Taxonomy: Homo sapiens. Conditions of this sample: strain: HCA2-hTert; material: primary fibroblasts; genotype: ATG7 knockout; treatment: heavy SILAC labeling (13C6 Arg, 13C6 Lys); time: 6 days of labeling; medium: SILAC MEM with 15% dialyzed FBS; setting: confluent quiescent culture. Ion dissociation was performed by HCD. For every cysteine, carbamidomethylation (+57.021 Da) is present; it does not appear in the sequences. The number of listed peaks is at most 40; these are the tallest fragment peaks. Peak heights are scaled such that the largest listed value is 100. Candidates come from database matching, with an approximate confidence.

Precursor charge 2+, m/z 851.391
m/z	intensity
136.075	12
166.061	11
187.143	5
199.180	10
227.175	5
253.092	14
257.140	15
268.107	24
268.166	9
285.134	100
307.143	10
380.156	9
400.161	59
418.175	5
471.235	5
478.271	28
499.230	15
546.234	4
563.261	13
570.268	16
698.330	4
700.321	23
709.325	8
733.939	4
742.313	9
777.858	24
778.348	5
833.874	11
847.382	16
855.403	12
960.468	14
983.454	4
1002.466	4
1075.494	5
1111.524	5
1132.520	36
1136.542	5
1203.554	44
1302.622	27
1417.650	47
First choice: FHDVAGDIFHQQCK (firm)
Modified residues: only the fixed ones | Molecular formula: C75H108N22O22S | Intensity explained: 79% | Bond coverage: 12 of 13 | Protein match: Glucose-6-phosphate 1-dehydrogenase (G6PD, P11413) | Residues: 373-386 | Measured neutral mass: 1700.767 Da
Fragment annotation: 253.092 (int HD), 257.140 (a2), 285.134 (b2), 307.143 (y2), 400.161 (b3), 418.175 (y3-NH3), 471.235 (a4), 499.230 (b4), 546.234 (y4-NH3), 563.261 (y4), 570.268 (b5), 698.330 (b12(2+)), 700.321 (y5), 709.325 (y12(2+)), 742.313 (b7), 777.858 (y13(2+)), 778.348 (b13(2+)), 847.382 (y6), 855.403 (b8), 960.468 (y7), 1002.466 (b9), 1075.494 (y8), 1132.520 (y9), 1203.554 (y10), 1302.622 (y11), 1417.650 (y12)